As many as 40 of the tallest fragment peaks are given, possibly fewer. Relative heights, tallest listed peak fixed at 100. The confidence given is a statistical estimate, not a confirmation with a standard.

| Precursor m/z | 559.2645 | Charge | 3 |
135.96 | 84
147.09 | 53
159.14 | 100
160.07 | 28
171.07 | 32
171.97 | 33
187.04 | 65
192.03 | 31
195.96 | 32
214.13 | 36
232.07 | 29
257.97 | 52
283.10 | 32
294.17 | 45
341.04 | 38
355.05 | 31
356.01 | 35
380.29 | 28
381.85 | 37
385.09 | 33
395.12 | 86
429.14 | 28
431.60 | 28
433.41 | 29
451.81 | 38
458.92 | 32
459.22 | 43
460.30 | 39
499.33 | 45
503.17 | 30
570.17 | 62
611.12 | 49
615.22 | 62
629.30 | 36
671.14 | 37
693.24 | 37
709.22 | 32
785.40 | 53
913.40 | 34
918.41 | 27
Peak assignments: 147.09 y1 | 294.17 y2 | 395.12 y3 | 503.17 y8(2+) | 232.07 b2 | 671.14 b5 | 433.41 y10-H2O(3+) | 918.41 y7 or b7 | 135.96 imm Y
Match: [Carbamidomethyl]-SSEFYSC[Carbamidomethyl]HLITFK (70%)

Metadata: The digestion used trypsin. The spectra were recorded with HCD fragmentation. The fragment scans are low resolution (about ±0.5 m/z).